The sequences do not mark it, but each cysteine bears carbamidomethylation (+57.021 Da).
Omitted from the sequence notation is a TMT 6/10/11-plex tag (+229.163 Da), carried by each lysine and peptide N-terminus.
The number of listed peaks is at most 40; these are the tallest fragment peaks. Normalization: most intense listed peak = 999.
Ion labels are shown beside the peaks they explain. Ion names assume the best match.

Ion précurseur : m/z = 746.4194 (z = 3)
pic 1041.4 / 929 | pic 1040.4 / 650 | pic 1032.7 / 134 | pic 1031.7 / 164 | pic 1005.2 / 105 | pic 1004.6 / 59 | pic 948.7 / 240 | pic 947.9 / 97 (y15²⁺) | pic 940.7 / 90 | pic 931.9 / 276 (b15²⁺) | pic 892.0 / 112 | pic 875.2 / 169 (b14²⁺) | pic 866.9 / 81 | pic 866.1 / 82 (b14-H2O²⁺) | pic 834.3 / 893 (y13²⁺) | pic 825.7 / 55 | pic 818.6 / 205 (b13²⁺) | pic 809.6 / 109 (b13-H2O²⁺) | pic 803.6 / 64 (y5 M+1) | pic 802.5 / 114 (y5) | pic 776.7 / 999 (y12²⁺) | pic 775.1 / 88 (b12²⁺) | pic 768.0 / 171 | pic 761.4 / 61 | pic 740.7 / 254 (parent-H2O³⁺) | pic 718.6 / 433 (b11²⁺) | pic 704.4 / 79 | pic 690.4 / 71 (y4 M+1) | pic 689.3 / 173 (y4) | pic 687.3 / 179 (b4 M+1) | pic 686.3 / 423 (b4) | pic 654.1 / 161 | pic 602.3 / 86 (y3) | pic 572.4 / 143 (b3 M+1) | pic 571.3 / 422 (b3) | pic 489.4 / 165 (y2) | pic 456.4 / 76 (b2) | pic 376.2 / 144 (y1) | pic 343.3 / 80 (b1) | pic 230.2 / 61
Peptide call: LLDDNGNIAEELSILK with a sodium ion in place of a proton (+21.982 Da) (unlocalised), 90%
Organism: Homo sapiens
Precursor neutral mass: 2236.236 Da

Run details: The sample was sourced from Homo sapiens. Recorded for this sample: material: cell line lysate. Digestion of the proteins employed trypsin. Acquisition: CID on Orbitrap Fusion. Fragments were measured at unit resolution, so match them within 0.5 m/z.